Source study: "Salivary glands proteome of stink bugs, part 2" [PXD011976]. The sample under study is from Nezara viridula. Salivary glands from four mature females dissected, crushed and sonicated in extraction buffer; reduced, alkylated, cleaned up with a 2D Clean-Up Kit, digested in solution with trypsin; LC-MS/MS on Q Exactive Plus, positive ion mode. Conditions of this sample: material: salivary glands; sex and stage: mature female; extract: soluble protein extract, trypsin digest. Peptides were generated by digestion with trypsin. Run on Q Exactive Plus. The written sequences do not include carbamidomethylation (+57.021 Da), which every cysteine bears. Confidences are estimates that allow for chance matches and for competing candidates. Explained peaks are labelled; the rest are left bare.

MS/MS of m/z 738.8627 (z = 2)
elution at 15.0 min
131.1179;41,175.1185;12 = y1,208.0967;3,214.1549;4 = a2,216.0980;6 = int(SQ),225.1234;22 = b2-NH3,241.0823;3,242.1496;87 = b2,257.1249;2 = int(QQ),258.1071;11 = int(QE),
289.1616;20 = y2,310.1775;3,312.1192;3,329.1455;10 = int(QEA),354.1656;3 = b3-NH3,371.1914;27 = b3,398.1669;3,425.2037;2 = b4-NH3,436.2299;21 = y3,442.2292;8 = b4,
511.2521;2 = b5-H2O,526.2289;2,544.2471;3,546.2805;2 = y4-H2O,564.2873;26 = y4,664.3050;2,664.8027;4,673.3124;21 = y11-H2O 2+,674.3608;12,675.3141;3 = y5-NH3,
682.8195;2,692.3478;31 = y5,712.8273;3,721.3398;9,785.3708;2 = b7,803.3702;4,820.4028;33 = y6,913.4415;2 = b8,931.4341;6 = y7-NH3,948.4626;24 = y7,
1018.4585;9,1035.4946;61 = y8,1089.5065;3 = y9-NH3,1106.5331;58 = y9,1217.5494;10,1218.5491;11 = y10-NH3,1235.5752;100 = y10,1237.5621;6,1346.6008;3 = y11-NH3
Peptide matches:
1. LQEASQQQQFNR (prob. 99%)
Mods: none
Share of listed intensity explained: 84%
Cleavages seen: 10 of 11
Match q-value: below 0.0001
Taxon: Nezara viridula
Precursor neutral mass: 1475.711 Da